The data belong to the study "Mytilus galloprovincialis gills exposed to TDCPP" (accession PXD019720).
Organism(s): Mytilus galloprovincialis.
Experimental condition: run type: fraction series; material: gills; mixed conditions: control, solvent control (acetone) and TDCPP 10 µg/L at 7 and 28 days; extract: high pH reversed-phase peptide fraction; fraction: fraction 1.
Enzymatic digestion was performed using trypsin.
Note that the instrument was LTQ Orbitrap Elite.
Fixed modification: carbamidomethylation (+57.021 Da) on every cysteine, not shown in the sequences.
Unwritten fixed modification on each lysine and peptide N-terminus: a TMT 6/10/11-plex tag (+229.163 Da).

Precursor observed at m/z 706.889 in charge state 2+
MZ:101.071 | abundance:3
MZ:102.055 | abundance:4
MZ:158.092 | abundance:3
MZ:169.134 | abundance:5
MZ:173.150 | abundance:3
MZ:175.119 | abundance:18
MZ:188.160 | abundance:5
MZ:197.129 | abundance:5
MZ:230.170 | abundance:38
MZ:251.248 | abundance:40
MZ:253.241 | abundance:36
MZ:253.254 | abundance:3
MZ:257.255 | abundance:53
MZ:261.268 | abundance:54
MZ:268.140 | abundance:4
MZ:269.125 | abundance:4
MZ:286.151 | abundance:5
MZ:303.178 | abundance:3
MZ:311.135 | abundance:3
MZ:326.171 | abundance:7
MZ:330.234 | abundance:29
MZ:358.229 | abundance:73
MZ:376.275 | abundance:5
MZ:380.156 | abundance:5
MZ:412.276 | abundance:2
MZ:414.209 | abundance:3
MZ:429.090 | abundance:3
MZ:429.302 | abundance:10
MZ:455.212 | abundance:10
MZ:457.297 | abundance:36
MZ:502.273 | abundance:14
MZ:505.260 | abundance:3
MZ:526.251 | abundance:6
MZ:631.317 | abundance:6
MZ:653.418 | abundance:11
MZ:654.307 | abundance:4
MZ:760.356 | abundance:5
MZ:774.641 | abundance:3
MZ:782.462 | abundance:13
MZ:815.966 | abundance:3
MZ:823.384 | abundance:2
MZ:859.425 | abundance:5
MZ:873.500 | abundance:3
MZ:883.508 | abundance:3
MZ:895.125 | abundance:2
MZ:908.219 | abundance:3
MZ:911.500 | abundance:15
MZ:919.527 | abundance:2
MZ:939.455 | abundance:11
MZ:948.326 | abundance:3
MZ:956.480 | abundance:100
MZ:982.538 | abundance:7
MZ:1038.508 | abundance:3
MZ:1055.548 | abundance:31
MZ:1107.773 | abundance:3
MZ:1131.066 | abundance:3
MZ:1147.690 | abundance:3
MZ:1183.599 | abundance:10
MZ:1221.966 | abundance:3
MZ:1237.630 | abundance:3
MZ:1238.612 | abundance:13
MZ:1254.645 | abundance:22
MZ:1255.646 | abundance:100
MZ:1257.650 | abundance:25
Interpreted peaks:
175.119	y1
303.178	y2
502.273	y4
631.317	y5
760.356	y6
859.425	y7
956.480	y8
1055.548	y9
358.229	b1
457.297	b2
653.418	b4
782.462	b5
911.500	b6
982.538	b7
158.092	y1-NH3
286.151	y2-NH3
414.209	y3-NH3
939.455	y8-NH3
330.234	a1
429.302	a2
883.508	a6
169.134	internal VP-CO
197.129	internal VP
326.171	internal PVE
455.212	internal PVEE
526.251	internal PVEEA
654.307	internal PVEEAQ
101.071	imm. Q
102.055	imm. E
230.170	intact tag
Suggested sequence: QVPVEEAQQR, very high
Modified residues: only the fixed ones
Molecular formula: C57[13C]4H102N17[15N]O20
Share of listed intensity explained: 53%
Cleavages seen: 9 of 9
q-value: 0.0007
Taxon: Mytilus galloprovincialis